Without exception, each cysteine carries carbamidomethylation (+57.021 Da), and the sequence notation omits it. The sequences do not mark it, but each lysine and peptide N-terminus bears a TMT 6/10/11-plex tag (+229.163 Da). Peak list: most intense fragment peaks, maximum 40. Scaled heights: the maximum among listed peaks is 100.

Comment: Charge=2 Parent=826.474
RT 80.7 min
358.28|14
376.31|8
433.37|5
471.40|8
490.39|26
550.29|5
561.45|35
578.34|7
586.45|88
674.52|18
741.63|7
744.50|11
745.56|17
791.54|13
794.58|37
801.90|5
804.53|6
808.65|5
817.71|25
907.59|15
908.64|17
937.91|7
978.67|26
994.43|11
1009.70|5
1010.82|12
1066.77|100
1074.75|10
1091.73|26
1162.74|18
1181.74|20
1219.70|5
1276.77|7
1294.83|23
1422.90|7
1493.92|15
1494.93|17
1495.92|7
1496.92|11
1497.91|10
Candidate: QLN(deam)GTYAIAGGK
Match confidence: secure, 99%
Next best: none
Calculated monoisotopic mass: 1650.9347 Da; Intensity explained: 73%; Backbone bonds with an ion: 11 of 11; Protein's organism: Homo sapiens; Measured neutral mass: 1650.933 Da; Residues the ladder does not order: none
Fragment annotation: 1066.77 [y9] | 586.45 [b3] | 561.45 [y4] | 1091.73 [b8] | 490.39 [y3] | 978.67 [b7] | 817.71 [precursor-H2O^2] | 1294.83 [y11] | 1181.74 [y10] | 1162.74 [b9] | 674.52 [y5] | 745.56 [y6] | 908.64 [y7] | 907.59 [b6] | 358.28 [b1] | 744.50 [b5] | 1074.75 [b8-NH3] | 376.31 [y1] | 471.40 [b2] | 1219.70 [b10] | 433.37 [y2] | 1009.70 [y8]

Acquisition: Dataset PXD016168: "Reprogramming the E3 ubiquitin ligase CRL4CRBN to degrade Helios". Biological source: Homo sapiens. The study develops small-molecule molecular glues that reprogram the CRL4-CRBN E3 ligase to degrade the Treg transcription factor Helios. Global proteomics in Jurkat cells treated with DMSO (triplicate) or 1 µM of compound ALV1 or ALV2 for 4 hours assesses degradation selectivity, with all conditions multiplexed in one TMT 11-plex pool analysed as 24 fractions. Conditions of this sample: run type: fraction series; strain: Jurkat; material: cells; health: T-cell acute lymphoblastic leukemia cell line; time: 4 hours; tmt channels: vehicle (DMSO) x3, ALV1 1 µM, ALV2 1 µM; fraction: 18. Digest: trypsin. Run on Orbitrap Fusion Lumos, fragmented with CID. The fragment scans are low resolution (about ±0.5 m/z).